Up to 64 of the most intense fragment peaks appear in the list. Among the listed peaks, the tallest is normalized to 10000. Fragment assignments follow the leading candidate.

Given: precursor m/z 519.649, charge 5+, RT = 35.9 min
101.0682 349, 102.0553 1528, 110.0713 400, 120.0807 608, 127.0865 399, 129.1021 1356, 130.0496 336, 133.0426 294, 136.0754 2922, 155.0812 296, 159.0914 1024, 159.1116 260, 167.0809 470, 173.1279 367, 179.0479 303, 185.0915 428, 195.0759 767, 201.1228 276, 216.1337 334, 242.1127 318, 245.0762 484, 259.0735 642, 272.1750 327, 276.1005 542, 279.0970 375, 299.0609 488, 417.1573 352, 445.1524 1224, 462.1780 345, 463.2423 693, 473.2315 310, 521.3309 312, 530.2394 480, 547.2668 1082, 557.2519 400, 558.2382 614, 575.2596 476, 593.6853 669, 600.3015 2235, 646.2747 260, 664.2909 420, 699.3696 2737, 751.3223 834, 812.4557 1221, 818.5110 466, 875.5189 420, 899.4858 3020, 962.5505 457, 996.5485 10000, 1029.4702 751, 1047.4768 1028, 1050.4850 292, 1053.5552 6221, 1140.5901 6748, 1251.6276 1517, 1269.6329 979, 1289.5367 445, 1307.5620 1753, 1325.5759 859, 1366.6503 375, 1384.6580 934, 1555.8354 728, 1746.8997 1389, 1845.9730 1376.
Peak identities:
* 102.0553 = Imm-E
* 110.0713 = Imm-H
* 127.0865 = int(GP-CO)
* 133.0426 = Imm-C(cam)
* 136.0754 = Imm-Y
* 155.0812 = int(GP)
* 159.0914 = Imm-W
* 167.0809 = int(PS-H2O)
* 173.1279 = int(IS-CO)
* 179.0479 = y1
* 185.0915 = int(PS)
* 201.1228 = int(IS)
* 216.1337 = int(SK)
* 242.1127 = int(SGP)
* 245.0762 = int(DE)
* 259.0735 = b2-NH3
* 276.1005 = b2
* 279.0970 = int(YD)
* 445.1524 = b3-NH3
* 462.1780 = b3
* 463.2423 = y3
* 473.2315 = int(SKQE)
* 521.3309 = int(VHRK)
* 547.2668 = a4
* 557.2519 = b4-H2O
* 558.2382 = b4-NH3
* 575.2596 = b4
* 600.3015 = y4
* 699.3696 = y5
* 812.4557 = y6
* 899.4858 = y7
* 1029.4702 = b8-H2O
* 1053.5552 = y9
* 1140.5901 = y10
* 1251.6276 = y11-H2O
* 1269.6329 = y11
* 1307.5620 = b10-H2O
* 1325.5759 = b10
* 1366.6503 = y12-H2O
* 1384.6580 = y12
Candidate sequences:
1) QM(ox)WISKQEYDESGPSIVHRKC(cam), near certain, 99%
Modifications: oxidation on M2 and carbamidomethylation on C21
Chemical formula: C111H172N32O36S2
Theoretical neutral mass: 2593.2053 Da
Explained intensity: 66%
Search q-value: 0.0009
Order not fixed by the main ion series: Q1-M2, S5-Y9, G13-P14, R19-K20

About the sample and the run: The sample was prepared from Mus musculus. Experimental condition: extract: 80% acetonitrile supernatant, HLB solid phase extraction, reduced and alkylated peptides. No protease digestion was performed before the peptides were measured. Run on Q Exactive.